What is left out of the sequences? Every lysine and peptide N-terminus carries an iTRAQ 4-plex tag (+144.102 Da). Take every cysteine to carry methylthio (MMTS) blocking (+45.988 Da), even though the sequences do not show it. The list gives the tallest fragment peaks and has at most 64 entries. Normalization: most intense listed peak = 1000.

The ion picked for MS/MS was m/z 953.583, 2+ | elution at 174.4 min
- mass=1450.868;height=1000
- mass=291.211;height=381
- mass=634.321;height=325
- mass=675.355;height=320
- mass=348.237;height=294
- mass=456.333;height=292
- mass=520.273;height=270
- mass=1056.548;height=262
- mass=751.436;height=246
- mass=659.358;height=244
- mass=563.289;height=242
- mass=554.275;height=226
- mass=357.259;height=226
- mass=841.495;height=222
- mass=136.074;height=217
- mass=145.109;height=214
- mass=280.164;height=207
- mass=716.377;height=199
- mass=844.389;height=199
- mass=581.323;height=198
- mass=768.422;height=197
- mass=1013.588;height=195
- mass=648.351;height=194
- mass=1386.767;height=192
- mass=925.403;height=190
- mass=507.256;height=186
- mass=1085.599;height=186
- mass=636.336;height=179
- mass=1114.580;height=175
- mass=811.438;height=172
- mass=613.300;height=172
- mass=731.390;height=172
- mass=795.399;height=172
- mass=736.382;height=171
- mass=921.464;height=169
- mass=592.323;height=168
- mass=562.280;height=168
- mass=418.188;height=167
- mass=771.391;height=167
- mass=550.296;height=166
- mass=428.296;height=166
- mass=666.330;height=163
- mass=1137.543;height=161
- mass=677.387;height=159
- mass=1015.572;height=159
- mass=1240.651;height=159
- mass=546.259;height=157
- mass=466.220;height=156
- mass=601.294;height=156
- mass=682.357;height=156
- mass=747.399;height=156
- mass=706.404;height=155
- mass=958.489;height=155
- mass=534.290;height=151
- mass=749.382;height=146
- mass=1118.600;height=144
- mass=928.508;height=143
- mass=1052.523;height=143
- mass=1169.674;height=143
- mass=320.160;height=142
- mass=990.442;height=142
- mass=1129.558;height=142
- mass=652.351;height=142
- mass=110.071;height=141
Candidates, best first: {"VLVPLAGVINVAAEQIR": "90%"}
Mods: only the fixed ones
Bonds covered: 5 of 16
Protein match: Valine--tRNA ligase (valS, A0A2W1KKC5)
Protein positions: 862-878
Annotation:
1450.868	y14
456.333	b3
357.259	b2
145.109	tag ion
768.422	y7-H2O
1013.588	y9
677.387	y13++
1169.674	y11

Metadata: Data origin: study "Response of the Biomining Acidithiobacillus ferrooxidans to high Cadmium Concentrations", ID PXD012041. Species: Acidithiobacillus ferrooxidans ATCC 53993. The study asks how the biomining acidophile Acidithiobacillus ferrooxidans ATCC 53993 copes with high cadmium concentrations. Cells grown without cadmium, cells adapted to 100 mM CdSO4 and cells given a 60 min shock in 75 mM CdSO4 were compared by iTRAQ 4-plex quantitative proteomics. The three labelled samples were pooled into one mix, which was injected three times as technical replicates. Sample details: strain: ATCC 53993; material: cells; itraq mix: control (114), adapted to 100 mM CdSO4 (115), 60 min shock in 75 mM CdSO4 (116). Digestion enzyme: trypsin. The spectra were recorded on TripleTOF 5600.